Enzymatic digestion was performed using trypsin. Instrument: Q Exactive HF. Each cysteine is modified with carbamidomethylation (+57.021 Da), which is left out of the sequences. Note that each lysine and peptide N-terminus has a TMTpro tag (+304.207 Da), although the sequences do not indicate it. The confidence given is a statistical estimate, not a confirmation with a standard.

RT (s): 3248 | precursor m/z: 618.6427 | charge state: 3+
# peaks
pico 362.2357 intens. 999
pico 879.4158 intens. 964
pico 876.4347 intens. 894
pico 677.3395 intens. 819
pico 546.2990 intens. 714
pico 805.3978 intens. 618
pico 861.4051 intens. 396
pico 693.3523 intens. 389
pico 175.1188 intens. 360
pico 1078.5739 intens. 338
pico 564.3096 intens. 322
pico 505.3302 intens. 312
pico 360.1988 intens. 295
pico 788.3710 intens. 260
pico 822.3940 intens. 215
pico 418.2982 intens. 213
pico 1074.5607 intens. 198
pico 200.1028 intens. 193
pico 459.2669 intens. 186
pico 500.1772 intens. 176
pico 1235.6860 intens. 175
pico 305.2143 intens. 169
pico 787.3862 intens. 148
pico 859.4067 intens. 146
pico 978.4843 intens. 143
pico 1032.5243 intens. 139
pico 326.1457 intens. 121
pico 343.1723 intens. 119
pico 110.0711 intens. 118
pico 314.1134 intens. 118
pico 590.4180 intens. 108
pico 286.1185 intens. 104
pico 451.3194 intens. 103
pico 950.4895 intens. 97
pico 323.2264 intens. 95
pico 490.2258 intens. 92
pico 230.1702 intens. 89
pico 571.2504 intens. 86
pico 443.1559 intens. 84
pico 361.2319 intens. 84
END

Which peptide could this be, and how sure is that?
1. GW[Oxidation]EEGVAQMSVGQR (0.90)

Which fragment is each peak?
175.1188 -> y1, 200.1028 -> AQ internal, 305.2143 -> cleaved tag, 343.1723 -> y3-17, 360.1988 -> y3, 362.2357 -> b1, 459.2669 -> y4, 546.2990 -> y5, 564.3096 -> b2, 677.3395 -> y6, 693.3523 -> b3, 787.3862 -> y7-18, 788.3710 -> y7-17, 805.3978 -> y7, 822.3940 -> b4, 859.4067 -> y8-17, 861.4051 -> b5-18, 876.4347 -> y8, 879.4158 -> b5, 950.4895 -> a6, 978.4843 -> b6, 1032.5243 -> y10

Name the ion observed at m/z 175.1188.
The signal at m/z 175.1188 corresponds to y1, namely the last residue (R), charge 1+.

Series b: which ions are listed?
b1, b2, b3, b4, b5 and b6.